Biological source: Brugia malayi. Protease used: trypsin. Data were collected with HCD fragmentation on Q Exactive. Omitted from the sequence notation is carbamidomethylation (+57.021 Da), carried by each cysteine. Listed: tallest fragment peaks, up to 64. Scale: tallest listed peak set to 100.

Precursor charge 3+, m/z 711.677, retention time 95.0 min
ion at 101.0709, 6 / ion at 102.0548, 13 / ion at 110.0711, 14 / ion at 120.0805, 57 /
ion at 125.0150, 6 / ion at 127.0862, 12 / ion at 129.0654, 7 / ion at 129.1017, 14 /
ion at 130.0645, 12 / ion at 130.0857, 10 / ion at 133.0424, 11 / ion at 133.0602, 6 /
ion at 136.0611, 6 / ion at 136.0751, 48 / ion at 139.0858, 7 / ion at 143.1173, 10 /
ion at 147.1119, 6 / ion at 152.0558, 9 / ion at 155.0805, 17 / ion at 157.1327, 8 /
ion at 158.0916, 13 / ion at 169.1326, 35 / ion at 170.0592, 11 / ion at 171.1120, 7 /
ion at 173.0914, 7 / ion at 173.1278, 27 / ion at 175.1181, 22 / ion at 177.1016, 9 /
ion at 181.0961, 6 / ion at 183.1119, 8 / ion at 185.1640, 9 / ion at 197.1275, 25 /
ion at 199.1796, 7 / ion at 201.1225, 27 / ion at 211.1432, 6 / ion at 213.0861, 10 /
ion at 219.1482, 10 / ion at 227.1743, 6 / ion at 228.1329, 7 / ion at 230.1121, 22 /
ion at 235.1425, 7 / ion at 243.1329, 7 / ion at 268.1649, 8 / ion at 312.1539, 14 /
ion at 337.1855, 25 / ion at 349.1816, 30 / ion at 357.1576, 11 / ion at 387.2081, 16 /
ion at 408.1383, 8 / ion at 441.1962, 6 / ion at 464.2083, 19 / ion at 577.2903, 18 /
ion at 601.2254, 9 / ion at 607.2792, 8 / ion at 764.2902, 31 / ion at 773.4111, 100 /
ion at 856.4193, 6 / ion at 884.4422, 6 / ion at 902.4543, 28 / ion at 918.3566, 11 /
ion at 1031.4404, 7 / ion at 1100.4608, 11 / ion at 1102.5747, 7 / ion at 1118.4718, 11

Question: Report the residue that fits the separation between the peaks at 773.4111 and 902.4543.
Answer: The gap is 129.0432, which matches glutamate (E), residue mass 129.0426.

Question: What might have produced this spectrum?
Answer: CPVDEYPGLSIEPVLDSSR
Match probability: 99%

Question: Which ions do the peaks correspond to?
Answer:
  175.1181 y1
  349.1816 y3
  464.2083 y4
  577.2903 y5
  773.4111 y7
  387.2081 y7^2+
  902.4543 y8
  1102.5747 y10
  357.1576 b3
  601.2254 b5
  764.2902 b6
  918.3566 b8
  1031.4404 b9
  1118.4718 b10
  158.0916 y1-NH3
  884.4422 y8-H2O
  1100.4608 b10-H2O
  133.0424 a1
  127.0862 int PG-CO
  143.1173 int GL-CO
  155.0805 int PG
  169.1326 int PV-CO
  171.1120 int GL
  173.1278 int LS-CO
  183.1119 int LS-H2O
  197.1275 int PV
  201.1225 int LS
  243.1329 int IE
  268.1649 int PGL
  312.1539 int PVD
  408.1383 int DEY
  441.1962 int PVDE
  102.0548 imm(E)
  136.0751 imm(Y)

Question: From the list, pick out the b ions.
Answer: b3, b5, b6, b8, b9 and b10.

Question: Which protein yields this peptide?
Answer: Bm7275 (bma-ncap-1, A0A0H5S9C1), residues 70 to 88.

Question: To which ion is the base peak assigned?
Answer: m/z 773.4111 is identified as y7, representing the last 7 residues (PVLDSSR), charge 1+.

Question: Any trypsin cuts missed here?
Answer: There are none.